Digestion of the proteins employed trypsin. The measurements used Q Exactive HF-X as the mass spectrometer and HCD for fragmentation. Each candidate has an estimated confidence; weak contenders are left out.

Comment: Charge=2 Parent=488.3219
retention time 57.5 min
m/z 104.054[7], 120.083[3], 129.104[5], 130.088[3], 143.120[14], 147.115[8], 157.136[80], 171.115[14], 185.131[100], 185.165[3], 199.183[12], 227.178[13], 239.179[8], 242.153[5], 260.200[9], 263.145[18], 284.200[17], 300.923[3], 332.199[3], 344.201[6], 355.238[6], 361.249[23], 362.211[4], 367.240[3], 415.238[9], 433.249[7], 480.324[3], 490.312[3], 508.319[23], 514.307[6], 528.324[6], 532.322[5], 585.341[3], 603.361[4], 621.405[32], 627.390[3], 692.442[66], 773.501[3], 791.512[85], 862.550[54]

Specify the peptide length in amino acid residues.
9 residues in total.

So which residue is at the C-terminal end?
Lysine (K)

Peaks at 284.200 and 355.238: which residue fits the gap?
Subtraction gives 71.038, which matches the residue mass of alanine (A) (71.037).

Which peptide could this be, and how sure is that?
#1 IAVALFTLK (near certain, 99%)

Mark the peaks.
- y(1) +K, 147.115
- y(2) +L, 260.200
- y(3) +T, 361.249
- y(4) +F, 508.319
- y(5) +L, 621.405
- y(6) +A, 692.442
- y(7) +V, 791.512
- y(8) +A, 862.550
- b(2) +IA, 185.131
- b(3) +V, 284.200
- b(4) +A, 355.238
- y(1)-H2O, 129.104
- y(1)-NH3, 130.088
- y(4)-H2O, 490.312
- y(7)-H2O, 773.501
- a(2), 157.136
- int(AV-CO), 143.120
- int(AV), 171.115
- int(AVA), 242.153
- int(ALF), 332.199
- int(LFT-H2O), 344.201
- int(LFT), 362.211
- int(ALFT), 433.249
- imm. F, 120.083

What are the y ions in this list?
y1, y2, y3, y4, y5, y6, y7 and y8.